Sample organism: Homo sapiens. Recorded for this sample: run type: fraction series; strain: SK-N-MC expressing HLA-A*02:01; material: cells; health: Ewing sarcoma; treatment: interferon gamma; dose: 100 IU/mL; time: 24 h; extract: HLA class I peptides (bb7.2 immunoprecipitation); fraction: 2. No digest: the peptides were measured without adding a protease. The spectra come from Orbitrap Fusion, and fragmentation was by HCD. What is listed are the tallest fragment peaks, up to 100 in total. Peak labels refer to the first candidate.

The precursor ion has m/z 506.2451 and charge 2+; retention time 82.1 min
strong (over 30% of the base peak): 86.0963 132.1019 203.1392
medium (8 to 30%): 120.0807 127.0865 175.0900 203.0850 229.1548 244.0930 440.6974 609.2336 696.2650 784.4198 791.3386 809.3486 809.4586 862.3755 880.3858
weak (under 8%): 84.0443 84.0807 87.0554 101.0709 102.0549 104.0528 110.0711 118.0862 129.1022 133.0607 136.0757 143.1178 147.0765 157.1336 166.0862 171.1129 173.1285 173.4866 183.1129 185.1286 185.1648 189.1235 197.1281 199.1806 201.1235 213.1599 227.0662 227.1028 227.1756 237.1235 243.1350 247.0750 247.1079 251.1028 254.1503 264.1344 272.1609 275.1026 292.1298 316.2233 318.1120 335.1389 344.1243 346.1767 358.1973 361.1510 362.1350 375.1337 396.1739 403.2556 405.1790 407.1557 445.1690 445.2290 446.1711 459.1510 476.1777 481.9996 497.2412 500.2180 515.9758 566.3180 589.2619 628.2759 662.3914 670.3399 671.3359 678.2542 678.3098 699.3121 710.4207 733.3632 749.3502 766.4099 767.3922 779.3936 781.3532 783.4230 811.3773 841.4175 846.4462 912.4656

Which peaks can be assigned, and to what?
imm(Q-17): 84.0443
imm(L/I): 86.0963
imm(Q): 101.0709
imm(M): 104.0528
y1: 132.1019
imm(Y): 136.0757
int. SI-28: 173.1285
a2: 175.0900
int. SI-18: 183.1129
y2-18: 185.1286
int. SI: 201.1235
b2: 203.0850
y2: 203.1392
int. DQ: 244.0930
int. MD: 247.0750
int. YS: 251.1028
int. SIA-18: 254.1503
int. QY-28: 264.1344
int. SIA: 272.1609
int. QY: 292.1298
y3: 316.2233
b3: 318.1120
int. MDQ: 375.1337
y4: 403.2556
int. DQY: 407.1557
b4: 446.1711
precursor-18^2: 497.2412
y5: 566.3180
b5: 609.2336
b6-18: 678.2542
b6: 696.2650
a7: 781.3532
b7-18: 791.3386
b7: 809.3486
b8-18: 862.3755
b8: 880.3858

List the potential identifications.
AMDQYSIAL - 99%